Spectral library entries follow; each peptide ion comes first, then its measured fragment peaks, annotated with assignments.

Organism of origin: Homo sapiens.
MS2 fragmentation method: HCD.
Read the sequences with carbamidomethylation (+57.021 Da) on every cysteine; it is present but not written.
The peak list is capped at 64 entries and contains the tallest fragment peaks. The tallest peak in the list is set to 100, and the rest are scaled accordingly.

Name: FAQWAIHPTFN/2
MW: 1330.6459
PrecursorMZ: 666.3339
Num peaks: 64
110.0721 25 imm H
120.0815 100 imm F
130.0659 6
133.0614 29 y1
159.0924 10 imm W
191.1187 60 a2
199.1090 7 internal PT
200.1036 12 internal AQ
219.1138 50 b2
235.1199 35 internal HP
236.1422 8
249.1246 6 internal TF
258.1249 7 internal WA
263.1027 7 y2-NH3
270.1240 9
280.1309 25 y2
287.1512 10
298.1191 9
322.1886 24 internal AIH
328.1668 10 internal PTF-H2O
346.1802 5 internal PTF
347.1729 46 b3
359.0295 8
369.1565 7
386.1813 9 internal AQW
399.7072 6
408.7120 6
457.2231 6 internal AQWA
460.2184 7 y4-H2O
461.2047 17 y4-NH3
478.2316 90 y4
480.2761 11
481.2611 8
482.2458 8
508.2692 33 internal WAIH
522.2346 6
533.2517 9 b4
539.7629 8
548.2750 23 y9-H2O^2+
590.3236 6
591.3070 5
597.2804 31 y5-H2O
604.2902 12 b5
615.2911 34 y5
618.3177 12
619.3041 17
636.3300 8
707.3644 6
708.3061 6
717.3730 6 b6
728.3755 21 y6
782.3945 8
795.3423 7
799.4120 54 y7
817.4069 6
853.4408 7
854.4386 12 b7
866.3893 7
964.4758 9
968.4720 9 y8-NH3
985.4926 64 y8
1096.5306 20 y9-NH3
1113.5498 7 y9
1184.5886 9 y10
Confidence in the match: very high, 99%

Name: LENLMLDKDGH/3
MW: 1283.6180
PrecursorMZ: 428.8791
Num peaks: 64
110.0715 21 imm H
129.1022 10
155.1177 7
156.0766 37 y1
167.0552 5
169.1335 9
183.1127 12
195.0876 6 y2-H2O
197.1284 7
199.0712 6
200.1392 78 internal NL-CO
213.0980 39 y2
215.1388 80 a2
217.1366 20 internal LM-CO
226.0822 21 internal EN-H2O
226.1172 5
228.1340 29 internal NL
243.1337 30 b2
244.0926 39 internal EN
244.1309 8 internal DK
245.1315 11 internal LM
294.1454 6
311.1705 12
319.1608 5
328.1247 31 y3
339.1660 25 b3-H2O
341.0172 5
342.6685 9 y6^2+
357.1762 32 b3
359.0279 50
359.1760 14 internal NLM
360.1621 4
377.1815 6
394.2083 8
395.1902 8
408.1887 21 y7^2+
416.1763 5 internal DKDG
434.1851 4
438.2091 5 y4-H2O
456.2195 37 y4
464.7310 13 y8^2+
469.7231 8
470.2017 6
472.2424 6 internal LDKD
513.2384 6 y9-NH3^2+
521.7529 14 y9^2+
529.2614 8
547.2713 5
553.2358 9 y5-H2O
571.2465 65 y5
577.2689 18 y10-H2O^2+
585.2709 5
586.2734 15 y10^2+
603.2818 8
638.3219 4
660.3018 9
666.3196 13 y6-H2O
678.3135 4
684.3301 100 y6
694.3146 5
769.3660 5
797.3596 11 y7-H2O
815.3698 82 y7
928.4531 14 y8
Confidence in the match: very high, 99%

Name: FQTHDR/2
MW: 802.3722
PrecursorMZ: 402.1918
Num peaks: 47
110.0715 2 imm H
120.0809 73 imm F
131.0492 1
165.1022 33
175.1188 23 y1
186.0912 2
214.1053 3
230.1136 1 internal QT
231.1128 1
234.1029 3
239.1137 4 internal TH
242.0806 5
248.1393 2 a2
253.0932 1 internal HD
255.6246 4 y4-H2O^2+
259.1075 14 b2-NH3
264.6297 6 y4^2+
273.1200 1 y2-NH3
276.1339 19 b2
290.1457 8 y2
310.6482 4
311.1411 6
319.6537 14 y5-H2O^2+
320.1463 19 y5-NH3^2+
328.6585 4 y5^2+
354.1392 2 internal THD
359.2652 1
362.6629 1
371.1717 2
375.6686 5
377.1852 2 b3
384.6744 25
393.1872 9 parent-H2O^2+
410.1764 2 y3-NH3
427.2040 20 y3
468.2212 1
484.2264 3
510.2422 4 y4-H2O
511.2275 4 y4-NH3
528.2524 100 y4
594.2277 2
621.2736 2
629.2661 1 b5
638.3000 4 y5-H2O
639.2856 14 y5-NH3
656.3102 16 y5
667.2820 3
Confidence in the match: very high, 99%